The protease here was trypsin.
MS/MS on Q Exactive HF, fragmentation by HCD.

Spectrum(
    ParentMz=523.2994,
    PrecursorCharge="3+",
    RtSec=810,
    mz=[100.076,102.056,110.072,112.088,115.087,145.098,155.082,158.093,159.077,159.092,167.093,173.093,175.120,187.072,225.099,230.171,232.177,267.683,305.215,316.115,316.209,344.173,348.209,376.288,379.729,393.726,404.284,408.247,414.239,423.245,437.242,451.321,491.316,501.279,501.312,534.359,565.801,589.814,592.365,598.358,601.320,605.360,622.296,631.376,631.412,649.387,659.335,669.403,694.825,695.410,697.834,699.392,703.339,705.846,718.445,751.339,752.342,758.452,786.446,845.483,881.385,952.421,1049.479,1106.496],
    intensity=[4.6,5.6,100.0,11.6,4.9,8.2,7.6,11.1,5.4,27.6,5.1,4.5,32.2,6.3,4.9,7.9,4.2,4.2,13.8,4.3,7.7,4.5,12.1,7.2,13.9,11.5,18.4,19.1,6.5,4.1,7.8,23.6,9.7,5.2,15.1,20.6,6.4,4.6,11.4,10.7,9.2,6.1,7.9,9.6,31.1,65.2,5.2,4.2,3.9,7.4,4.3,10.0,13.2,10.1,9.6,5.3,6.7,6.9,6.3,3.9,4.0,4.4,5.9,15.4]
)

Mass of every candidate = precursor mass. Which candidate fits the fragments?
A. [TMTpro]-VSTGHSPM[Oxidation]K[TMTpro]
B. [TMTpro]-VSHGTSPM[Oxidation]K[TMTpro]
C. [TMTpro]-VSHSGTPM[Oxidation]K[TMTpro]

Option A: [TMTpro]-VSTGHSPM[Oxidation]K[TMTpro].

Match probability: 0.99
Annotation: 110.07 = H immonium; 159.08 = TG internal; 225.10 = HS internal; 305.22 = tag ion; 316.21 = y3-CH4SO^2; 348.21 = y3^2; 376.29 = a1; 393.73 = b5^2; 404.28 = b1; 437.24 = b6^2; 451.32 = y1; 491.32 = b2; 534.36 = y2-CH4SO; 592.37 = b3; 598.36 = y2; 631.38 = b4-H2O; 631.41 = y3-CH4SO; 649.39 = b4; 695.41 = y3; 718.45 = y4-CH4SO; 758.45 = a5; 786.45 = b5